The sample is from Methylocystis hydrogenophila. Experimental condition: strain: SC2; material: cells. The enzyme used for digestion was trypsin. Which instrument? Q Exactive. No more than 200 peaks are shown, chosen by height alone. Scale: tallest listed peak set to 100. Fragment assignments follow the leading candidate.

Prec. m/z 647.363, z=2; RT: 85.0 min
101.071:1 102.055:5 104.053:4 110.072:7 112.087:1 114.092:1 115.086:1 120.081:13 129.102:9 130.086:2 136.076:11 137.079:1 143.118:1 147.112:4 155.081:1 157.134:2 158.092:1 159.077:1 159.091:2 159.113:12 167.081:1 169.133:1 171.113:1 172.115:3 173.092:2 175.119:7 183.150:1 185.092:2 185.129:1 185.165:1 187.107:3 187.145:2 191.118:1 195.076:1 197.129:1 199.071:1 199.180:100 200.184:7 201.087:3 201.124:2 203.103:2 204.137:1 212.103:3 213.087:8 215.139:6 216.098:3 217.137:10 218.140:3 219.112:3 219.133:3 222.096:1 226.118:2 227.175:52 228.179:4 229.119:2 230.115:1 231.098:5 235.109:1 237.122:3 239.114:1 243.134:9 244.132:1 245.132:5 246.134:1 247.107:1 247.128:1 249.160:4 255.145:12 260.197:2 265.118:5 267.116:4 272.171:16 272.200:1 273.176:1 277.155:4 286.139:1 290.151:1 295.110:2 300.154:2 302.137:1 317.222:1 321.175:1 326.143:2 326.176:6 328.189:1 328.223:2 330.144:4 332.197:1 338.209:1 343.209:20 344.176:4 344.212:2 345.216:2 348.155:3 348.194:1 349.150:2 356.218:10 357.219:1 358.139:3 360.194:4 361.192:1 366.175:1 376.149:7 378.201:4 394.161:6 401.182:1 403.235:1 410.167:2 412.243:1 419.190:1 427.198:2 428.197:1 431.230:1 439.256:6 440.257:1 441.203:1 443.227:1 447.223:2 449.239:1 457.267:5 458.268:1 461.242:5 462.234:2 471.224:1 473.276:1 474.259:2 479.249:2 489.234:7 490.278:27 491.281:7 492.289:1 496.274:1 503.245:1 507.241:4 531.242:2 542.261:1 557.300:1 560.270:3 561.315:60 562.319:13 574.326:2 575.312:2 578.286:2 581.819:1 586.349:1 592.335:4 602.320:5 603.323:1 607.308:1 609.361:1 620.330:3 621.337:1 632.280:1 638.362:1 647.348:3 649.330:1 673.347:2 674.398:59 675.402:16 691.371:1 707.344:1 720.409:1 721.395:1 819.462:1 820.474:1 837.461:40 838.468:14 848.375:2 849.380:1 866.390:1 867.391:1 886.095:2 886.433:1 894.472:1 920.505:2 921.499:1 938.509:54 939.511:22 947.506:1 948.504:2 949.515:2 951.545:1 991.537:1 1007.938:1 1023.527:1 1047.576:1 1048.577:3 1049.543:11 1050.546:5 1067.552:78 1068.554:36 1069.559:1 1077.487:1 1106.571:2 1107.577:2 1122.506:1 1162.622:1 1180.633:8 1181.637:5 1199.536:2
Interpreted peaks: 175.119 [y1], 272.171 [y2], 343.209 [y3], 490.278 [y4], 561.315 [y5], 674.398 [y6], 837.461 [y7], 938.509 [y8], 1067.552 [y9], 1180.633 [y10], 227.175 [b2], 356.218 [b3], 457.267 [b4], 620.330 [b5], 158.092 [y1-NH3], 255.145 [y2-NH3], 920.505 [y8-H2O], 461.242 [y8-NH3^2], 1049.543 [y9-H2O], 1162.622 [y10-H2O], 581.819 [y10-H2O^2], 338.209 [b3-H2O], 439.256 [b4-H2O], 602.320 [b5-H2O], 199.180 [a2], 328.223 [a3], 592.335 [a5], 638.362 [precursor-H2O^2], 157.134 [internal IA-CO], 185.129 [internal IA], 191.118 [internal AF-CO], 203.103 [internal ET-CO], 213.087 [internal ET-H2O], 215.139 [internal LE-CO], 219.112 [internal AF], 231.098 [internal ET], 237.122 [internal TY-CO], 243.134 [internal LE], 247.107 [internal TY-H2O], 249.160 [internal YI-CO], 265.118 [internal TY], 277.155 [internal YI], 290.151 [internal AFA], 332.197 [internal IAF], 348.194 [internal YIA], 360.194 [internal TYI-H2O], 376.149 [internal ETY-H2O], 378.201 [internal TYI], 394.161 [internal ETY], 403.235 [internal IAFA], 449.239 [internal TYIA], 507.241 [internal LETY], 102.055 [Imm-E], 112.087 [Imm-R-NH3], 120.081 [Imm-F], 136.076 [Imm-Y], 137.079 [Imm-Y 13C], 200.184 [a2 13C], 228.179 [b2 13C], 273.176 [y2 13C], 344.212 [y3 13C], 357.219 [b3 13C], 440.257 [b4-H2O 13C], 458.268 [b4 13C], 491.281 [y4 13C], 492.289 [y4 13C2], 562.319 [y5 13C], 603.323 [b5-H2O 13C], 621.337 [b5 13C], 675.402 [y6 13C], 838.468 [y7 13C], 939.511 [y8 13C], 1050.546 [y9-H2O 13C], 1068.554 [y9 13C], 1069.559 [y9 13C2], 1181.637 [y10 13C]
Peptide: LLETYIAFAPR
Posterior probability: 0.99
Modifications: none
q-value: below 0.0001
Observed mass: 1292.711 Da